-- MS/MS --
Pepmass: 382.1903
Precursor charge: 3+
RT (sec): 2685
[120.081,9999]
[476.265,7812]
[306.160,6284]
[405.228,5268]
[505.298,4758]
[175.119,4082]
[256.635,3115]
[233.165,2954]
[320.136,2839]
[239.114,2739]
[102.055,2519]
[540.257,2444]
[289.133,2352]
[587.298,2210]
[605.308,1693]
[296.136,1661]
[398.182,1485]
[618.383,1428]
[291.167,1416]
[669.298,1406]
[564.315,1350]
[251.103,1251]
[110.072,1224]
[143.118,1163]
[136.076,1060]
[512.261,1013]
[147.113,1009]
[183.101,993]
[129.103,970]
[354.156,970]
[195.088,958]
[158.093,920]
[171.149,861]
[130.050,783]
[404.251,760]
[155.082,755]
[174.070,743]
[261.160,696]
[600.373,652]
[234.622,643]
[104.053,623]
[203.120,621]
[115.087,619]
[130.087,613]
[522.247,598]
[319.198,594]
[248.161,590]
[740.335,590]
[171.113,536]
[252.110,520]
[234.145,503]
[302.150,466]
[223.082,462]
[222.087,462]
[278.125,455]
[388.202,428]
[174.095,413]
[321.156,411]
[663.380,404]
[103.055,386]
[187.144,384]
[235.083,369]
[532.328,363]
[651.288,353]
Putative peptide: THGPFEAVMR, high, 99%
Elemental formula: C50H77N15O14S
Mass error: -0.4 ppm
Explained intensity: 62%
Cleavages seen: 7 of 9
Protein match: E3 ubiquitin-protein ligase RNF213 (RNF213, Q63HN8)
Organism: Homo sapiens
Observed mass: 1143.549 Da
Order not fixed by the main ion series: T1-H2, P4-F5
Peak annotations: 175.119 is y1; 306.160 is y2; 405.228 is y3; 203.120 is y3^2; 476.265 is y4; 605.308 is y5; 239.114 is b2; 296.136 is b3; 540.257 is b5; 669.298 is b6; 740.335 is b7; 158.093 is y1-NH3; 289.133 is y2-NH3; 388.202 is y3-NH3; 587.298 is y5-H2O; 278.125 is b3-H2O; 522.247 is b5-H2O; 651.288 is b6-H2O; 512.261 is a5; 143.118 is internal AV-CO; 155.082 is internal GP; 171.113 is internal AV; 195.088 is internal HG; 302.150 is internal GPF; 102.055 is imm. E; 104.053 is imm. M; 110.072 is imm. H; 120.081 is imm. F

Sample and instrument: This one is from Homo sapiens. Experimental condition: material: kidney tissue; method: LC-MS/MS, Q Exactive HF. The peptides come from proteins digested with trypsin. Tandem mass spectra were obtained by HCD.